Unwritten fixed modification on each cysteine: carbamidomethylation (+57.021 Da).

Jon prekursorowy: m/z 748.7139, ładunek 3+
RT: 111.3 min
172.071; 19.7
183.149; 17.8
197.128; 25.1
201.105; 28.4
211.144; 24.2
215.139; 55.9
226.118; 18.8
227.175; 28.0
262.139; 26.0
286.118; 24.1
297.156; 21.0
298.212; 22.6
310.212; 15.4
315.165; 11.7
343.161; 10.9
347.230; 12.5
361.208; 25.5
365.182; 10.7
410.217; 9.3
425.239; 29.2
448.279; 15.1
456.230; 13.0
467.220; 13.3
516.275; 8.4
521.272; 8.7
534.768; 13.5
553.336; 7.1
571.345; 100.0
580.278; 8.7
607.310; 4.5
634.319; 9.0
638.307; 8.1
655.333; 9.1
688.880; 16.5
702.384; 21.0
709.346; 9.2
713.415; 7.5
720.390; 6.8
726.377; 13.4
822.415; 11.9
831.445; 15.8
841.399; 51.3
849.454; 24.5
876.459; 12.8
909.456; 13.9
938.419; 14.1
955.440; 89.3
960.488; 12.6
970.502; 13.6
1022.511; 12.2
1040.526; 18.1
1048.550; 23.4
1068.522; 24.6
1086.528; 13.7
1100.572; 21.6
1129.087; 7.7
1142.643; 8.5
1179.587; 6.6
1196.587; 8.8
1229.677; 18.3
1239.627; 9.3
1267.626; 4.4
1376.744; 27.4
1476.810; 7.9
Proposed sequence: [Carbamyl]-QVRPMADNLQAQFMPLVDK [high, 90%]
Modified residues: carbamylation on the N-terminus; Chemical formula: C97H158N28O29S2; Mass error: +0.3 ppm; Cleavages seen: 14 of 18; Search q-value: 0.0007; Taxon: Salmo salar; Observed mass: 2243.120 Da; Stretches of unproven order: V2-R3, P4-M5, P15-L16, D18-K19
Assignments: y5 (571.345), b8 (955.440), b7 (841.399), internal PLVD (425.239), y2 (262.139), y3 (361.208), b9 (1068.522), y7 (849.454), internal PL (211.144), y9 (1048.550), y6 (702.384), b1 (172.071), a9 (1040.526), internal PL-CO (183.149), y7-H2O (831.445), internal PLV (310.212), b8-NH3 (938.419), y16 2+ (909.456), b9 2+ (534.768), b6 (726.377), y8-NH3 (960.488), internal DNL (343.161), b3-NH3 (410.217), a11 (1239.627), b6-NH3 (709.346), b5 (655.333), b11 2+ (634.319), b10 (1196.587), b5-NH3 (638.307), y5-H2O (553.336), b11 (1267.626)

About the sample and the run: The sample was obtained from Salmo salar. Atlantic salmon were fed a fishmeal control diet or diets with soybean meal and/or Candida utilis yeast to study distal intestine responses and plasma proteome changes. Plasma from four fish per diet (fishmeal, soybean meal, soybean meal plus 200 g/kg C. utilis, fishmeal plus 200 g/kg C. utilis) was sampled after 30 days of feeding and analysed by label-free proteomics. Plasma diluted to 40 µg protein, in-solution trypsin digestion, ZipTip C18 cleanup; nanoLC on 50 cm Acclaim PepMap C18 coupled to Q Exactive, DDA top-10 HCD, label-free MS1 quantification with MaxQuant. Conditions of this sample: material: blood plasma. The proteins had been digested by trypsin. Tandem mass spectra were obtained on Q Exactive.